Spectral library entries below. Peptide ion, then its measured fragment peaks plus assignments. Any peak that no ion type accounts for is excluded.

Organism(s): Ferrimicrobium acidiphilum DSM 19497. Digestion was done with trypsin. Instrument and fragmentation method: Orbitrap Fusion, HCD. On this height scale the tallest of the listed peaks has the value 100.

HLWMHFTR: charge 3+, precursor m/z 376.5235
110.0712; 100 = Imm-H
120.0807; 11 = Imm-F
159.0916; 10 = Imm-W
175.1188; 17 = y1
223.1561; 14 = a2
249.1232; 4 = internal FT
251.1507; 27 = b2
269.1049; 3 = internal MH
272.1781; 9 = internal LW-CO
276.1671; 15 = y2
280.6513; 21 = y4(2+)
285.1364; 4 = internal HF
300.1699; 8 = internal LW
346.1723; 8 = y5(2+)
353.1707; 5 = b5(2+)
405.2235; 4 = y3-H2O
419.2197; 13 = b3-H2O
423.2361; 60 = y3
430.6999; 13 = y6-NH3(2+)
437.2320; 20 = b3
439.2105; 7 = y6(2+)
495.7538; 5 = y7(2+)
560.2972; 35 = y4
568.2723; 14 = b4
691.3356; 27 = y5
877.4117; 7 = y6
Assignment confidence: 0.99

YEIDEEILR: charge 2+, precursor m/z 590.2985
136.0754; 36 = Imm-Y
175.1191; 6 = y1
265.1188; 46 = a2
288.2011; 5 = y2
293.1138; 39 = b2
401.2880; 4 = y3
530.3300; 5 = y4
659.3759; 19 = y5
774.4023; 53 = y6
887.4855; 100 = y7
1016.5283; 25 = y8
Assignment confidence: 0.99